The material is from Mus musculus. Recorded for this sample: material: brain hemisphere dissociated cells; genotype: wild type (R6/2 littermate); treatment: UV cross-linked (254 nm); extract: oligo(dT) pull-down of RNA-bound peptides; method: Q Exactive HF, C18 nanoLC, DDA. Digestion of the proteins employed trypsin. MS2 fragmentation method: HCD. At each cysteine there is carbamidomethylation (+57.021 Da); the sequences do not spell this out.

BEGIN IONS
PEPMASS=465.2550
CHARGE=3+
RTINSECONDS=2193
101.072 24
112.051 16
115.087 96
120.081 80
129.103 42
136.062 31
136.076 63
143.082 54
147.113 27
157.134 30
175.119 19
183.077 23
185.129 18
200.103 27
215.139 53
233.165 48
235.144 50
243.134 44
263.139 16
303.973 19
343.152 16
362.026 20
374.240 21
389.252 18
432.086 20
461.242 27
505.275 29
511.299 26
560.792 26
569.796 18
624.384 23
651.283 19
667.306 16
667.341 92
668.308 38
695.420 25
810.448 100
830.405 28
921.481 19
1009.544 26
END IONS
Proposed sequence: AALEAQN(deam)ALHNIK
Estimated confidence: 99%
Mods: deamidation on N7 | Calculated mass: 1392.7361 Da | Precursor mass error: +5.0 ppm | Bonds covered: 9 of 12 | Stretches of unproven order: A5-Q6, N11-I12
Assignments:
101.072: Imm-Q
115.087: a2
129.103: y1-H2O
143.082: b2
147.113: y1
374.240: y3
461.242: y8-NH3++
505.275: y9++
511.299: y4
560.792: y10-H2O++
569.796: y10++
624.384: y5
695.420: y6
810.448: y7
921.481: y8-NH3
1009.544: y9